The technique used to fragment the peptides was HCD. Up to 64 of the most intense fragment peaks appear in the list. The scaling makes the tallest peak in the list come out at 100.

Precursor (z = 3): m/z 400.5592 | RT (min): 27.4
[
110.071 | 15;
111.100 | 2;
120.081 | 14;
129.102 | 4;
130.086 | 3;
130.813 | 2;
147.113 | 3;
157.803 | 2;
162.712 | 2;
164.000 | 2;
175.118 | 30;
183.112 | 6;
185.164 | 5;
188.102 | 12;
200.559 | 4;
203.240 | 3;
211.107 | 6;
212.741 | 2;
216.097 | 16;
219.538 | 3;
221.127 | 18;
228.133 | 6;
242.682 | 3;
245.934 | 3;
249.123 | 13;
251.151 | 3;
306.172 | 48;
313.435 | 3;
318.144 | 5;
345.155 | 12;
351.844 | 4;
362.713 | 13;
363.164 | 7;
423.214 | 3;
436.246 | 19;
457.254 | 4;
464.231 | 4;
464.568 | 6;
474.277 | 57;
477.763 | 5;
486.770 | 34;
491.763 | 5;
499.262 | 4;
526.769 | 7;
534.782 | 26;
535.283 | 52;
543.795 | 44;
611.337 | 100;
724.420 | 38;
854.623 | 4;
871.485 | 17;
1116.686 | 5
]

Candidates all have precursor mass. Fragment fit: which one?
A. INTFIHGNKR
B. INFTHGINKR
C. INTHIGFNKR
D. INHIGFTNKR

A

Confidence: 0.99
Ion assignments:
175.118	y1 +R
474.277	y4 +GNK
611.337	y5 +H
306.172	y5++
724.420	y6 +I
362.713	y6++
871.485	y7 +F
436.246	y7++
486.770	y8++ +T
543.795	y9++ +N
228.133	b2 +IN
457.254	y4-NH3
477.763	y8-H2O++
534.782	y9-H2O++
535.283	y9-NH3++
211.107	b2-NH3
188.102	internal NT-CO
216.097	internal NT
221.127	internal TF-CO
249.123	internal TF
251.151	internal IH
345.155	internal NTF-H2O
363.164	internal NTF
499.262	internal TFIH
110.071	Imm-H
120.081	Imm-F